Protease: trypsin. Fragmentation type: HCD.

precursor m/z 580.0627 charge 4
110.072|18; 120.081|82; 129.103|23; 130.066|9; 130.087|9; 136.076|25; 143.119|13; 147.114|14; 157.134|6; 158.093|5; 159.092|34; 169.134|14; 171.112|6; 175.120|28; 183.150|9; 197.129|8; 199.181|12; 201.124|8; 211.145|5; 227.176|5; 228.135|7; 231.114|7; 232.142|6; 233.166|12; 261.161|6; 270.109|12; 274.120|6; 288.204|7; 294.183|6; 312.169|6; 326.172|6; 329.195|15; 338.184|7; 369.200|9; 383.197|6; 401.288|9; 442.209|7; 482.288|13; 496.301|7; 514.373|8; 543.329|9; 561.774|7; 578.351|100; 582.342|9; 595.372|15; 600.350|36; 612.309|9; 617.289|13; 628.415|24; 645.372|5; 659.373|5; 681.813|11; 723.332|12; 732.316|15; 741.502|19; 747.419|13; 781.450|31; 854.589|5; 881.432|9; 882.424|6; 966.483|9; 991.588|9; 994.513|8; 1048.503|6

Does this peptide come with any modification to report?
Negative.

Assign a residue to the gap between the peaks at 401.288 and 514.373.
Gap: 113.085 | Match: leucine or isoleucine (L/I) | Residue mass: 113.084

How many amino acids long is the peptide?
It has 20 residues.

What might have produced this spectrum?
MATLHHDELGQETLLNLLLR (prob. 99%)

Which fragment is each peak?
175.120 [y1]; 288.204 [y2]; 401.288 [y3]; 514.373 [y4]; 628.415 [y5]; 741.502 [y6]; 854.589 [y7]; 231.114 [b6³⁺]; 1048.503 [b9]; 617.289 [b11²⁺]; 681.813 [b12²⁺]; 158.093 [y1-NH3]; 723.332 [b13-H2O²⁺]; 110.072 [Imm-H]